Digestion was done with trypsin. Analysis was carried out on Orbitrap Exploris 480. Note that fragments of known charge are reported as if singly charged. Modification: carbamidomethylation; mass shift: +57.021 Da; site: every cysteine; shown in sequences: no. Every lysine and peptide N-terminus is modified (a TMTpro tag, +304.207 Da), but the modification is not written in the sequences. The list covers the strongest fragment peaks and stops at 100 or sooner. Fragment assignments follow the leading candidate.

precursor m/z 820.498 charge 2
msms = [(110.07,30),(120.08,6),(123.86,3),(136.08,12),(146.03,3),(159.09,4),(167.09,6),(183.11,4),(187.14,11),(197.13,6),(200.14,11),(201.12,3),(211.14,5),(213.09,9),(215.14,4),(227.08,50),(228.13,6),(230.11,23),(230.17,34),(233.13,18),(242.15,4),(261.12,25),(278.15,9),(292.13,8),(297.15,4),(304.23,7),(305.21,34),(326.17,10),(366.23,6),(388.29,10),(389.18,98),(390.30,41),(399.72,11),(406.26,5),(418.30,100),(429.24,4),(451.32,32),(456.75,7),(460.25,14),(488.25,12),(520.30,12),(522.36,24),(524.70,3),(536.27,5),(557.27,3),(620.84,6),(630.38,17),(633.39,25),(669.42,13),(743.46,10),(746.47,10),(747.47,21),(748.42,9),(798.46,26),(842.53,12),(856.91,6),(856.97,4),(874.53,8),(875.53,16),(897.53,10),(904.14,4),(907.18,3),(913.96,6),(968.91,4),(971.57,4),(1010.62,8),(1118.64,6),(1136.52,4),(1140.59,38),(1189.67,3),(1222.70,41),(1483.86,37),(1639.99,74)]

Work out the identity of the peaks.
y1 +K at 451.32, y2 +A at 522.36, y3 +F at 669.42, y4 +E at 798.46, y5 +V at 897.53, y6 +L at 1010.62, y8 +PD at 1222.70, b1 +L at 418.30, b3 +PD at 630.38, b4 +L at 743.46, b5 +V at 842.53, b6 +E at 971.57, b7 +F at 1118.64, b8 +A at 1189.67, a1 at 390.30, precursor at 1639.99, int. PDL at 326.17, Imm-F at 120.08, tag ion at 305.21

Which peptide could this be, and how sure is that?
- LPDLVEFAK (prob. 99%)

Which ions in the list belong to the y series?
y1, y2, y3, y4, y5, y6 and y8.

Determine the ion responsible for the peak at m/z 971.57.
m/z 971.57 is assigned as b6, that is, the first 6 residues (LPDLVE), charge 1+.

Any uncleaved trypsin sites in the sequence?
The peptide contains none.

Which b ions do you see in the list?
b1, b3, b4, b5, b6, b7 and b8.